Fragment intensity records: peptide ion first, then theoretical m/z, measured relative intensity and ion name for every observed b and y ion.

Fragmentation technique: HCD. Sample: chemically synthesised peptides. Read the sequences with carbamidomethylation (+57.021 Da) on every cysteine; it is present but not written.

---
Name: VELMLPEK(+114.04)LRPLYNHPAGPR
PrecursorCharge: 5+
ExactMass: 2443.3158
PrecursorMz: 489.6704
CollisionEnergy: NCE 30
mz: [175.119,229.118,249.145,317.675,329.193,342.202,374.696,400.230,464.262,473.243,497.283,544.974,561.296,586.327,587.988,620.339,634.342,639.347,658.034,682.372,695.889,748.385,816.958,881.479,930.005]
relInt: [1,20,19,2,3,22,1,6,3,5,27,5,2,2,8,100,3,3,11,5,3,2,5,6,8]
annotation: ["y1","b2","y5++","y6++","y3","b3","y7++","y4","y12+++","b4","y5","y13+++","y10++","b5","y14+++","y15+++","y6","y11++","y16+++","b16+++","y12++","y7","y13++","y14++","y15++"]

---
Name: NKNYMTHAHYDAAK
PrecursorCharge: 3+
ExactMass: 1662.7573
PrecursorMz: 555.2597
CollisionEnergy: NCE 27
mz: [147.113,218.150,243.145,289.187,352.672,357.188,388.190,445.203,456.720,480.721,507.244,520.251,549.251,567.277,572.764,630.783,654.296,688.296,704.336,711.317,723.815,759.333,775.373,912.432,960.436,1013.480]
relInt: [15,5,12,17,5,5,6,10,7,5,9,5,19,9,13,2,33,19,18,100,11,19,21,4,3,6]
annotation: ["y1","y2","b2","y3","y6++","b3","y7++","b7++","y8++","b8++","y9++","b4","b9++","y5","y10++","b10++","y11++","b11++","y6","y12++","b12++","b13++","y7","y8","b8","y9"]

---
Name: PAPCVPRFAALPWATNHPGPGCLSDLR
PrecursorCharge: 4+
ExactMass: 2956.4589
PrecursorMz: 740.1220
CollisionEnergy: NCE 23
mz: [169.097,288.203,534.276,536.266,590.818,593.286,629.654,712.341,747.860,811.746,889.426,930.464,954.143,1071.525,1180.630]
relInt: [67,58,4,29,12,33,4,8,8,4,25,100,8,12,4]
annotation: ["b2","y2","b10++","y10++","b11++","y16+++","b17+++","y13++","y14++","y22+++","y16++","y25+++","y26+++","y10","b11"]

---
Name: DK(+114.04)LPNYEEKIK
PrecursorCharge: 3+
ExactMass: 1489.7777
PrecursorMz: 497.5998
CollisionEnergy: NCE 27
mz: [147.113,194.650,259.171,260.197,284.658,323.692,341.680,358.172,388.292,405.224,462.245,471.256,510.772,517.334,567.314,568.309,646.377,672.843,682.352,688.383,809.440,845.415,923.483,974.458,1020.536,1103.500]
relInt: [12,2,2,8,1,1,3,22,7,13,4,44,100,32,68,15,39,2,23,4,27,7,12,1,16,1]
annotation: ["y1","y3++","y4++","y2","b4++","y5++","b5++","b2","y3","y6++","y7++","b3","y8++","y4","y9++","b4","y5","b10++","b5","y10++","y6","b6","y7","b7","y8","b8"]

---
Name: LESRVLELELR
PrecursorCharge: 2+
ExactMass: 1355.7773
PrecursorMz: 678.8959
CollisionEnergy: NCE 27
mz: [175.119,243.134,288.203,486.267,530.330,535.298,557.833,585.336,659.372,698.420,772.456,827.462,871.525,940.546,1069.589,1182.673]
relInt: [12,3,49,3,13,1,100,2,2,1,4,14,4,3,37,6]
annotation: ["y1","b2","y2","b4","y4","b9++","y9++","b5","y5","b6","y6","b7","y7","b8","b9","b10"]

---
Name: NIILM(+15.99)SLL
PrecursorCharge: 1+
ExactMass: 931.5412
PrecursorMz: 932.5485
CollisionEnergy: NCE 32
mz: [132.102,228.134,245.186,332.218,341.218,454.302,479.253,592.337,601.338,688.370,801.454]
relInt: [1,90,4,2,100,33,9,6,14,12,5]
annotation: ["y1","b2","y2","y3","b3","b4","y4","y5","b5","b6","b7"]

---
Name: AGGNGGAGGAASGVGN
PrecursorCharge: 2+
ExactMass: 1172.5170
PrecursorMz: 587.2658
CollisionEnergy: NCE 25
mz: [133.061,190.082,289.151,346.172,433.204,504.241,632.300,670.290,689.321,741.327,828.359,874.401,885.381,984.449,1041.471]
relInt: [65,100,8,11,22,15,8,8,11,8,11,6,36,43,25]
annotation: ["y1","y2","y3","y4","y5","y6","y8","b10","y9","b11","b12","y12","b13","b14","b15"]

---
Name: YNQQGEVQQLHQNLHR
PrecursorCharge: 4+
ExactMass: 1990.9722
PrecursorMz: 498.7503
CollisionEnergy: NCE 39
mz: [175.119,213.135,278.114,312.178,334.185,402.715,406.172,425.262,459.257,523.286,534.231,539.305,587.315,591.252,636.850,667.363,720.295,729.882,804.422,917.506,1045.565]
relInt: [92,3,42,42,5,89,30,21,32,21,8,58,21,11,33,100,10,10,82,33,14]
annotation: ["y1","y3++","b2","y2","y5++","y6++","b3","y3","y7++","y8++","b4","y4","y9++","b5","y10++","y5","b6","y12++","y6","y7","y8"]

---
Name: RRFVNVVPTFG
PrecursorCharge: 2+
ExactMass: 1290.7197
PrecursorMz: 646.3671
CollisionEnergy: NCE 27
mz: [223.108,324.155,337.198,386.732,421.208,436.267,484.793,520.277,535.317,608.851,772.458,871.526]
relInt: [22,7,4,19,98,100,15,11,35,26,14,60]
annotation: ["y2","y3","b5++","b6++","y4","b7++","b8++","y5","b9++","b10++","b6","b7"]

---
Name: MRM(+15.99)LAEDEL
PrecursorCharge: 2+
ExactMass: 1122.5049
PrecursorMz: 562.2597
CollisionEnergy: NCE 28
mz: [132.102,261.145,274.638,288.149,310.156,374.678,376.171,432.191,435.184,496.712,505.214,548.268,576.251,619.305,748.348,863.375,992.418]
relInt: [47,7,3,6,6,8,6,43,6,17,3,33,4,59,70,94,100]
annotation: ["y1","y2","b4++","b2","b5++","b6++","y3","b7++","b3","b8++","y4","b4","y5","b5","b6","b7","b8"]

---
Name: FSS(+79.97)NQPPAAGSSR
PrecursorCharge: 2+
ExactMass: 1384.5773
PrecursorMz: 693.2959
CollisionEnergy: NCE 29
mz: [175.119,235.108,262.151,323.169,349.183,371.696,406.204,477.242,644.208,645.331,742.384,870.443,984.486]
relInt: [1,3,1,2,1,20,7,7,7,17,100,4,3]
annotation: ["y1","b2","y2","y7++","y3","y8++","y4","y5","b5","y7","y8","y9","y10"]

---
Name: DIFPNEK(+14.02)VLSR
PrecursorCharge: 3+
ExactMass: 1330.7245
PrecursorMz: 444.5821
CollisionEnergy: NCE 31
mz: [175.119,229.118,308.711,373.232,375.235,430.253,474.303,478.780,552.314,616.414,745.457,859.500,956.552]
relInt: [3,7,2,1,3,10,6,100,93,5,4,10,2]
annotation: ["y1","b2","y5++","y6++","y3","y7++","y4","y8++","y9++","y5","y6","y7","y8"]